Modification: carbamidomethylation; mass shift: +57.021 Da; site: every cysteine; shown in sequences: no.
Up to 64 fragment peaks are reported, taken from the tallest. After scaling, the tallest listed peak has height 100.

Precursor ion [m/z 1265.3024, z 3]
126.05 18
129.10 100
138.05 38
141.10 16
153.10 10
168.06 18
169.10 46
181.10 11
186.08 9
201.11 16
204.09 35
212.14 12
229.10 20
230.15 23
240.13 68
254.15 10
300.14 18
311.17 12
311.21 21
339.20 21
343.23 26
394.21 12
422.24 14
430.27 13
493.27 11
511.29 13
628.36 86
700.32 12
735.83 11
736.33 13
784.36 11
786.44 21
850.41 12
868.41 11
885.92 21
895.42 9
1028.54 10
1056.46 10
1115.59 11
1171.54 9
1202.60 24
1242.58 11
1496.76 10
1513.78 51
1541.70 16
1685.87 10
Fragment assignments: 129.10: y1-H2O+ | 628.36: y6+ | 240.13: int(AAP) | 1513.78: y15+ | 343.23: y3+ | 1202.60: y12+ | 230.15: b2+ | 339.20: int(PAAV) | 786.44: y8+ | 885.92: b18++ | 300.14: int(PMA) | 430.27: y4+ | 511.29: int(PAAVTA) | 212.14: b2-H2O+ | 850.41: b17++ | 311.17: int(AAPA) | 1115.59: y11+ | 1685.87: y17+ | 1496.76: y31++ | 1028.54: y10+
Sequence: TKPMASVSNAHTSSTQAAPAAVTAPTLSSNQGTPTSPVK, probability 0.90
Chemical formula: C159H265N47O58S; Intensity explained: 57%; Bonds covered: 13 of 38; Protein match: Protein phosphatase 1 regulatory subunit 12A (Ppp1r12a, Q9DBR7); Neutral mass: 3792.885 Da; Residues whose order the peaks leave open: T1-K2, P3-S8, N9-A17, P19-V22, T23-A24, P25-L27, N30-Q31, G32-T33, P34-T35, P37-K39

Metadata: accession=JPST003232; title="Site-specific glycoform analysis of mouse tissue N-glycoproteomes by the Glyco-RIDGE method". The sample was prepared from Mus musculus. Tissue proteins digested, glycopeptides enriched and desialylated (sialidase), optionally fractionated on ODS; analysed on monolithic column nanoLC with LTQ Orbitrap Velos, data-dependent HCD. Conditions of this sample: material: stomach. Protease used: trypsin. Instrument of acquisition: LTQ Orbitrap Velos.